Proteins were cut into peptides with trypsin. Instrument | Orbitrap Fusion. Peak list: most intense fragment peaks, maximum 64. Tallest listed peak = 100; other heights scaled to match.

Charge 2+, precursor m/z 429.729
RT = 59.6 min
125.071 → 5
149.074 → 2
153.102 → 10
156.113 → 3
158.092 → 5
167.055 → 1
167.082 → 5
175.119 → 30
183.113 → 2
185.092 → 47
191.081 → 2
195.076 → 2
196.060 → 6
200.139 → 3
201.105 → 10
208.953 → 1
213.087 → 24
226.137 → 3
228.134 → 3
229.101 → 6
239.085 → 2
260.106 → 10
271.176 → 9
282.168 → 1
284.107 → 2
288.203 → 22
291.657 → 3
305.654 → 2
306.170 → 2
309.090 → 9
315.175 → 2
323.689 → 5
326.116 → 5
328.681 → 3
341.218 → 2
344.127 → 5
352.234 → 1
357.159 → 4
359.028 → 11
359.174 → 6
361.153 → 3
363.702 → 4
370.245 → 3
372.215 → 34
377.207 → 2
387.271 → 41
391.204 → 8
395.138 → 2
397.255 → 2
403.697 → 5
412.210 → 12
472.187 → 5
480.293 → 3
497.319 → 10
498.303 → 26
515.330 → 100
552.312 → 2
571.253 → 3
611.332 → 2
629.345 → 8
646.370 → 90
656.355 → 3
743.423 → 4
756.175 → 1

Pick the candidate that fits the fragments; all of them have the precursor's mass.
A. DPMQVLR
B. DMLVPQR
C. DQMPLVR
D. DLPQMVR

A. How many b and y ions does each candidate match? 12 for A, 3 for B, 5 for C and 3 for D.

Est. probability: 99%
Explained peaks: 515.330 [y4] | 646.370 [y5] | 185.092 [a2] | 387.271 [y3] | 372.215 [y6(2+)] | 175.119 [y1] | 498.303 [y4-NH3] | 213.087 [b2] | 288.203 [y2] | 201.105 [int. PM-CO] | 497.319 [y4-H2O] | 260.106 [int. MQ] | 271.176 [y2-NH3] | 629.345 [y5-NH3] | 359.174 [int. MQV] | 229.101 [int. PM] | 326.116 [b3-H2O] | 472.187 [b4] | 344.127 [b3] | 323.689 [y5(2+)] | 158.092 [y1-NH3] | 357.159 [int. PMQ] | 363.702 [y6-NH3(2+)] | 743.423 [y6] | 370.245 [y3-NH3] | 571.253 [b5] | 228.134 [int. QV] | 200.139 [int. QV-CO] | 315.175 [y5-NH3(2+)] | 341.218 [int. QVL] | 195.076 [b2-H2O]